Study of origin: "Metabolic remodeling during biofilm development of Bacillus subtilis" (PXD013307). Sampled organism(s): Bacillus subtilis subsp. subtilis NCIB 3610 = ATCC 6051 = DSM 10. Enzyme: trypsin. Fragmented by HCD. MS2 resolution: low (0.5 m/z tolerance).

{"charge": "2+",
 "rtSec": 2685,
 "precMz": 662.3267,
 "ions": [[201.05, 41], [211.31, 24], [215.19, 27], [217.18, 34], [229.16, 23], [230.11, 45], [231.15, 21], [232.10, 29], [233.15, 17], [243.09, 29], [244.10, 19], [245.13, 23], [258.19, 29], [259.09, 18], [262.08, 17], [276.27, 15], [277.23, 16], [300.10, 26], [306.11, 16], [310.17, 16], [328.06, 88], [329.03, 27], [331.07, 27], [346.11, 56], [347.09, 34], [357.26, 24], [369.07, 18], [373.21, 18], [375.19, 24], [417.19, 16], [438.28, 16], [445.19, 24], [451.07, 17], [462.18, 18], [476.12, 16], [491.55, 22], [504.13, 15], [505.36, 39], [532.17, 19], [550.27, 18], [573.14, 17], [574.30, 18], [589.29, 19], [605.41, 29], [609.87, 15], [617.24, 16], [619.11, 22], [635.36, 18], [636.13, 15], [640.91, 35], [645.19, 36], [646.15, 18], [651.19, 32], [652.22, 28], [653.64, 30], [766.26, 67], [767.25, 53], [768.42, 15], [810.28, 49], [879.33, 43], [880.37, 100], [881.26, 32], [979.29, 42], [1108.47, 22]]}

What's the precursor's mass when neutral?
Neutral mass = 2 × (m/z − 1.00728) = 1322.639 Da.

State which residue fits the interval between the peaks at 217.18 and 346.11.
The gap equals 128.93 and corresponds to glutamate (E), which has a residue mass of 129.04.

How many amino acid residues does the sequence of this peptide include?
Peptide length = 11 residues.

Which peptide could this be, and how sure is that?
DTEVIDFELSR (confidence 99%)

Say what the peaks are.
b2 217.18; y2 262.08; b3-H2O 328.06; b3 346.11; y3 375.19; a4 417.19; b4 445.19; y4 504.13; y5 651.19; precursor-H2O^2 653.64; y6 766.26; y7 879.33

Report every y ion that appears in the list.
y2, y3, y4, y5, y6 and y7.

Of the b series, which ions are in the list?
b2, b3 and b4.